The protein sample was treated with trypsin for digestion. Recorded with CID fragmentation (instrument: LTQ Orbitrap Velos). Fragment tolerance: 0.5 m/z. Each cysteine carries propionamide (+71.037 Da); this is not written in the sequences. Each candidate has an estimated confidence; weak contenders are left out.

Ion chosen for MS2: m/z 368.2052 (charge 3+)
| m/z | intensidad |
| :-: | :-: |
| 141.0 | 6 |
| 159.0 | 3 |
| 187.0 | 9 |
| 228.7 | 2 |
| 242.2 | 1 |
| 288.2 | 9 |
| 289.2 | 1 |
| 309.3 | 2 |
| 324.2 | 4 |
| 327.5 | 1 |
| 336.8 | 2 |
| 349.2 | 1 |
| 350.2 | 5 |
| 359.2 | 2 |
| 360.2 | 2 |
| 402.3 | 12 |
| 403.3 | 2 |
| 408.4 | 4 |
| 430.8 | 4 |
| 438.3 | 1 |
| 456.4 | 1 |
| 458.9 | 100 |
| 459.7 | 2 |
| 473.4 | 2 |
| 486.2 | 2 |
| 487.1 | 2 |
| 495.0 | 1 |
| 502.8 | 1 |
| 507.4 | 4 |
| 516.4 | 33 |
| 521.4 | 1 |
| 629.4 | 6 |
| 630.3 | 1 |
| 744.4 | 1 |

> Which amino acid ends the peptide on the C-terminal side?
Arginine, symbol R.

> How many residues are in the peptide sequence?
Residues: 9.

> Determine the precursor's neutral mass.
1101.594 Da, which is the difference m/z − 1.00728 multiplied by 3.

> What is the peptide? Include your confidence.
ADIRPFDIR
Chance of being right: 99%

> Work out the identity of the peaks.
288.2	y2
324.2	y5^2+
402.3	y6^2+
458.9	y7^2+
516.4	y8^2+
187.0	b2
408.4	b7^2+
629.4	y5-18
507.4	y8-18^2+
159.0	a2
630.3	y5-18 isotope

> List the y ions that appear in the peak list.
y2, y5, y6, y7 and y8.

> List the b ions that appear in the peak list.
b2 and b7.